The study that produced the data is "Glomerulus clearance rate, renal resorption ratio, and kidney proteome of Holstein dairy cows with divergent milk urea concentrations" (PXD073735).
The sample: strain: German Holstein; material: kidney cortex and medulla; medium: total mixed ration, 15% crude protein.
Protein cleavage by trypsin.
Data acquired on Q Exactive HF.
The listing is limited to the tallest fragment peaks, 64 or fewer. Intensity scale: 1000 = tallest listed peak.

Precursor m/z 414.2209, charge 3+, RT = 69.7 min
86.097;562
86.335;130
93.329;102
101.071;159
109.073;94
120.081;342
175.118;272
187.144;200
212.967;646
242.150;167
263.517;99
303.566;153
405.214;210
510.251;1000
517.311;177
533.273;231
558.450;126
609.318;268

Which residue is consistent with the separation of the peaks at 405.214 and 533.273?
The match is glutamine (Q): gap 128.059, residue mass 128.059.

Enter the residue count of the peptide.
A total of 10 residues.

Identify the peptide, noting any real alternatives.
1) QYLQVVGMFR - high

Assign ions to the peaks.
{"86.097": "imm. L/I", "101.071": "a1", "120.081": "imm. F", "175.118": "y1", "242.150": "int(LQ)", "405.214": "b3", "510.251": "y4", "533.273": "b4", "609.318": "y5"}

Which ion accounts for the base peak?
The ion y4 accounts for m/z 510.251: the last 4 residues (GMFR), charge 1+.

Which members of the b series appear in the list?
b3 and b4.

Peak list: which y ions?
y1, y4 and y5.